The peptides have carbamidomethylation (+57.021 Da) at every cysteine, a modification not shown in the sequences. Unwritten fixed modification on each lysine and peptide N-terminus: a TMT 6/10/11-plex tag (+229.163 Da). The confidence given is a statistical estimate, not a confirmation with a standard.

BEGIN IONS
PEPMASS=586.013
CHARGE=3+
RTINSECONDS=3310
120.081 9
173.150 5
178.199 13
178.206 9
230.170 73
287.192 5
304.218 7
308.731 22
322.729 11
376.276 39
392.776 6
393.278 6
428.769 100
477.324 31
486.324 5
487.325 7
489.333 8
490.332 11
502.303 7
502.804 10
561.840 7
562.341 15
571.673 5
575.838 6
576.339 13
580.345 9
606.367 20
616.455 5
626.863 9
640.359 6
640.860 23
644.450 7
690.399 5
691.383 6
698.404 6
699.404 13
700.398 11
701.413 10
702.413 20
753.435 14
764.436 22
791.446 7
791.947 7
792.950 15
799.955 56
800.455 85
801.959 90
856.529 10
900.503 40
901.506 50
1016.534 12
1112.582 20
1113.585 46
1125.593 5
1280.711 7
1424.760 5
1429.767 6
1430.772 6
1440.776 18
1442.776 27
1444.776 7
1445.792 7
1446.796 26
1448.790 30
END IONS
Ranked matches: {"GKPDFFETK": 0.99}
Chemical formula: C74[13C]12H133N14[15N]3O21
Matched intensity: 34%
Cleavages seen: 7 of 8
Species: Mus musculus
Observed mass: 1755.017 Da
Specificity: one end was not made by the enzyme
Order taken from the database: P3-D4
Peak assignments: 428.769 -> b4(2+); 230.170 -> cleaved tag; 900.503 -> y5; 376.276 -> y1; 477.324 -> y2; 606.367 -> y3; 1112.582 -> y7; 753.435 -> y4; 322.729 -> b2(2+); 856.529 -> b4; 120.081 -> immonium F; 644.450 -> b2; 502.303 -> b5(2+); 640.359 -> b7(2+); 575.838 -> b6(2+); 616.455 -> a2; 287.192 -> b1

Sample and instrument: The origin of the sample is Mus musculus. Recorded for this sample: run type: fraction series; material: liver; genotype: Hlcs floxed; time: 24 h fasted; tmt mix: eGFP-injected control and iCre-injected Hlcs liver knockout; fraction: 10. The enzyme used for digestion was trypsin. The mass spectrometer used was Orbitrap Fusion Lumos, with HCD as the fragmentation method.